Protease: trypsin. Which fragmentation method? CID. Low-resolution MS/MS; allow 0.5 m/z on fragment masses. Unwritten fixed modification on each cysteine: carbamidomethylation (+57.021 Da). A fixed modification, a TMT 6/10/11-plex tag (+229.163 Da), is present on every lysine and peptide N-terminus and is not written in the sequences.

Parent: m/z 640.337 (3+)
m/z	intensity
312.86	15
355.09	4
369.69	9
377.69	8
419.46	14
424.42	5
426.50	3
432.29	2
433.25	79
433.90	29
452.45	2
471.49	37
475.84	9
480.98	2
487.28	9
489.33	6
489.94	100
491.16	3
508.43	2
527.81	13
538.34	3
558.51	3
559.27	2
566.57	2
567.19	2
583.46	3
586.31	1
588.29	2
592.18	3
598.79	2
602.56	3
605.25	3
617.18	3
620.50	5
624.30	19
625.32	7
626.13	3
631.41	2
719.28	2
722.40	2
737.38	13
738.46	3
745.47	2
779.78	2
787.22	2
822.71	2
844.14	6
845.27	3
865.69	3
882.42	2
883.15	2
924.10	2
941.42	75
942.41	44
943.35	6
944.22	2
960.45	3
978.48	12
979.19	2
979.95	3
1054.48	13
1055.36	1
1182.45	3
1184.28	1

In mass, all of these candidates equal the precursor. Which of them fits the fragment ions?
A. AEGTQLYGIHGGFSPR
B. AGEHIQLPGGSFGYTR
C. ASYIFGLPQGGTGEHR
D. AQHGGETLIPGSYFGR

Chosen: B (AGEHIQLPGGSFGYTR). Matched fragment ions of the b and y series: 5 for A, 20 for B, 1 for C and 5 for D.

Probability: 99%
Annotation:
b4++ 312.86
b5++ 369.69
b6++ 433.25
y9++ 471.49
b3 487.28
b7++ 489.94
y10++ 527.81
b8++ 538.34
b4 624.30
b5-H2O 719.28
b5 737.38
b5 13C 738.46
y9 941.42
y9 13C 942.41
b7-H2O 960.45
b7 978.48
y10 1054.48
y10 13C 1055.36
y11 1182.45